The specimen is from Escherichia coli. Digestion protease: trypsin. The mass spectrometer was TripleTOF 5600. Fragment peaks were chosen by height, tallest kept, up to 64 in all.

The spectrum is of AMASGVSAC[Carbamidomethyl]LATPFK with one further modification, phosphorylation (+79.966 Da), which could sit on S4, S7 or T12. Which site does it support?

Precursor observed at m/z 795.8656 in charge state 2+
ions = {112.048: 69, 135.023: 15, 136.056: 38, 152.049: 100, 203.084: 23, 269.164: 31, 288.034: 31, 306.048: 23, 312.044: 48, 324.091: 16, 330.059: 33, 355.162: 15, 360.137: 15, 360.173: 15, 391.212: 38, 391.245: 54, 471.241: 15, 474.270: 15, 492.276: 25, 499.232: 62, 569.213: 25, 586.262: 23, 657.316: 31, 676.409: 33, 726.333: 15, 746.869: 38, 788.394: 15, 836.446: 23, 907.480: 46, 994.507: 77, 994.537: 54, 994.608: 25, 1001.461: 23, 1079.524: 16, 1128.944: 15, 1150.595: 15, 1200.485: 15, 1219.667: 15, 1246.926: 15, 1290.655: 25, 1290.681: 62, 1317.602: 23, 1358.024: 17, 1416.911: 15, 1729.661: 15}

The peptide is AMAS[Phospho]GVSAC[Carbamidomethyl]LATPFK, with the modification on S4. For y_9 at 994.507 and y_11 at 1150.595, S4 gives a match and placement on S7 gives none. y_6 at 676.409, y_8 at 907.480 and y_9 at 994.507 can be explained by S4 but not by T12.

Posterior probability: 99%
What each peak is: y_4 = 492.276, y_6 = 676.409, y_7 = 836.446, y_8 = 907.480, y_9 = 994.507, y_11 = 1150.595, y_12 = 1317.602, b_2 = 203.084, b_12 = 1200.485, y_4-H2O = 474.270, y_13-H3PO4 = 1290.655, b_6-H3PO4 = 499.232, b_7-H3PO4 = 586.262, b_8-H3PO4 = 657.316, b_11-H3PO4 = 1001.461, p-H3PO4(2+) = 746.869